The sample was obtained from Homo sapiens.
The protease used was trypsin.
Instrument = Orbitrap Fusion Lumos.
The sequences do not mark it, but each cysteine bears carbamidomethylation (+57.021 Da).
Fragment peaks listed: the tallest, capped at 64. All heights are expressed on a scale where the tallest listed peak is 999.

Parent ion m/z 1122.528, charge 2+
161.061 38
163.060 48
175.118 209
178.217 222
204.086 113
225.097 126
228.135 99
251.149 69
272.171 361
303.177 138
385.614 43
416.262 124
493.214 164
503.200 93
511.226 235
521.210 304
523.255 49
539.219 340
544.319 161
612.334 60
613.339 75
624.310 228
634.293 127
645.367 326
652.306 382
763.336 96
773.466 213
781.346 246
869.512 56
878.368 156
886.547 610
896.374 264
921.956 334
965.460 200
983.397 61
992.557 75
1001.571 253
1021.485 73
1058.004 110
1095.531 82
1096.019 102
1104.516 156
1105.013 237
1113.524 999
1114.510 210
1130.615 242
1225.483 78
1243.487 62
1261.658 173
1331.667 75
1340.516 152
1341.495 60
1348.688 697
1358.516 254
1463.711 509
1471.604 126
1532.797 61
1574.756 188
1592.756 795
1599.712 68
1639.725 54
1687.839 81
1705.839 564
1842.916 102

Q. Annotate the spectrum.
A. 175.118: y1+, 303.177: y2+, 416.262: y3+, 544.319: y4+, 645.367: y5+, 773.466: y6+, 886.547: y7+, 1001.571: y8+, 1130.615: y9+, 1261.658: y10+, 1348.688: y11+, 1463.711: y12+, 1592.756: y13+, 1705.839: y14+, 1842.916: y15+, 921.956: y15++, 965.460: y16++, 1058.004: y18++, 539.219: b5+, 652.306: b6+, 781.346: b7+, 896.374: b8+, 983.397: b9+, 1243.487: b11+, 1358.516: b12+, 1471.604: b13+, 869.512: y7-NH3+, 1331.667: y11-NH3+, 1574.756: y13-H2O+, 1687.839: y14-H2O+, 521.210: b5-H2O+, 634.293: b6-H2O+, 763.336: b7-H2O+, 878.368: b8-H2O+, 1225.483: b11-H2O+, 1340.516: b12-H2O+, 1341.495: b12-NH3+, 511.226: a5+, 624.310: a6+, 1113.524: p-H2O++, 225.097: internal-SH, 251.149: internal-HL

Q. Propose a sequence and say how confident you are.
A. EGQSHLEDSMEDLKTQLQR
Match confidence: 0.99

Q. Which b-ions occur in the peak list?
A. b5, b6, b7, b8, b9, b11, b12 and b13.

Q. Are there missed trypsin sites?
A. Total missed: 1 (after K14).